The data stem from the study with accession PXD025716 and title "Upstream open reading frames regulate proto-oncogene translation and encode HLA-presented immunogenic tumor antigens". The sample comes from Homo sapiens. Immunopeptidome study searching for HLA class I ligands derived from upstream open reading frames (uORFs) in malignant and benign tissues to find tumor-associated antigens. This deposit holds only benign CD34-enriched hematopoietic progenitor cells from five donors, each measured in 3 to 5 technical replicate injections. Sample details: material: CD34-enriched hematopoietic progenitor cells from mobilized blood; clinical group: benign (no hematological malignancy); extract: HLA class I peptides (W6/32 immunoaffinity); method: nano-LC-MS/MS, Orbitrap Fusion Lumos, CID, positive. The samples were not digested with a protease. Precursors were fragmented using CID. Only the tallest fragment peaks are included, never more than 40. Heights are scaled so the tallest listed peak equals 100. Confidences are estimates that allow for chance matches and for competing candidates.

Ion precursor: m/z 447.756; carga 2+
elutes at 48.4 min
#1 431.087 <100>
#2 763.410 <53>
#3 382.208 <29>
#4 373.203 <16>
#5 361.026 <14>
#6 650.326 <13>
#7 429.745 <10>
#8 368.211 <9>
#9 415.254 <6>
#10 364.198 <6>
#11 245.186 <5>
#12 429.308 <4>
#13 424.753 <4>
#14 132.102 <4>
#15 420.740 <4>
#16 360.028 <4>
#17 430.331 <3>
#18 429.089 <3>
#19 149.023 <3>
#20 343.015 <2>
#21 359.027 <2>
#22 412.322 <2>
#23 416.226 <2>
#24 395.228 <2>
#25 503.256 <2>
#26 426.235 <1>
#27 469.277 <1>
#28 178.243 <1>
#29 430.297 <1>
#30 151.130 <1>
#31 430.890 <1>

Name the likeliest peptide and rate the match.
SRATSFLL
Confidence: confident

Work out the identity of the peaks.
132.102 y1 +L, 245.186 y2 +L, 416.226 b4, 503.256 b5 +S, 650.326 b6 +F, 763.410 b7 +L, 382.208 b7++, 373.203 b7-H2O++

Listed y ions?
y1 and y2.

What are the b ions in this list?
b4, b5, b6 and b7.

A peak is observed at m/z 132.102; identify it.
The ion at m/z 132.102 is y1, corresponding to the last residue (L), charge 1+.

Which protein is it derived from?
Dolichyl-diphosphooligosaccharide--protein glycosyltransferase subunit 1 (RPN1, P04843), residues 64 to 71.